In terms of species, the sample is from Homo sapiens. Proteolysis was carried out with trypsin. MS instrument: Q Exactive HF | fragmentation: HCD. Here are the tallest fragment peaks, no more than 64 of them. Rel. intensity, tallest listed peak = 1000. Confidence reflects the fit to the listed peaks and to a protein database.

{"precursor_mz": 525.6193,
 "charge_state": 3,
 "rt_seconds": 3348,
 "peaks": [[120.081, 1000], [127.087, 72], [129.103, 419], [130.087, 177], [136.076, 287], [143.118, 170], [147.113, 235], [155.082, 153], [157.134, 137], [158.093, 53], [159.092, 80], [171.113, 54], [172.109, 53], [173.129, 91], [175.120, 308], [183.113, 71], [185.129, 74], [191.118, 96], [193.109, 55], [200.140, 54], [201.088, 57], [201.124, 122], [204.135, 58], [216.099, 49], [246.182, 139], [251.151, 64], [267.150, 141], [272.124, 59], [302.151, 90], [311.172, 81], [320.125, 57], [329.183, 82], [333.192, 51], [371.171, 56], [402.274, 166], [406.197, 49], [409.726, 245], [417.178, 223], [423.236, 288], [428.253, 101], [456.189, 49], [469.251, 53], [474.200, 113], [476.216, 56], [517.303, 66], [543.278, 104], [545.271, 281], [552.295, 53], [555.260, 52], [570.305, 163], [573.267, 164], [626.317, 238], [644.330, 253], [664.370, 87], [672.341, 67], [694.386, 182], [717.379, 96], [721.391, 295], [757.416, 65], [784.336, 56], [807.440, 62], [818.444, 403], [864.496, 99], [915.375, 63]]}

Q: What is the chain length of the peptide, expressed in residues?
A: 15 residues long.

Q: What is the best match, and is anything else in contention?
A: KAEVN[Deamidated]TIPGFDGVVK
Conf.: confident

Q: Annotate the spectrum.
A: 120.08 = imm(F) | 127.09 = int PG-CO | 129.10 = y1-H2O | 130.09 = y1-NH3 | 147.11 = y1 | 155.08 = int PG | 173.13 = y3^2+ | 183.11 = b2-NH3 | 200.14 = b2 | 201.09 = int AE | 246.18 = y2 | 272.12 = int DGV | 302.15 = int PGF | 311.17 = b3-H2O | 320.13 = int GFD | 329.18 = b3 | 402.27 = y4 | 409.73 = y8^2+ | 417.18 = int PGFD | 428.25 = b4 | 474.20 = int PGFDG | 517.30 = y5 | 543.28 = b5 | 573.27 = int PGFDGV | 626.32 = b6-H2O | 644.33 = b6 | 664.37 = y6 | 721.39 = y7 | 757.42 = b7 | 818.44 = y8

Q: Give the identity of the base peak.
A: The ion imm(F) accounts for m/z 120.081: the immonium ion of phenylalanine.

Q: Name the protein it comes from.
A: Propionyl-CoA carboxylase alpha chain, mitochondrial (PCCA, P05165), residues 186 to 200.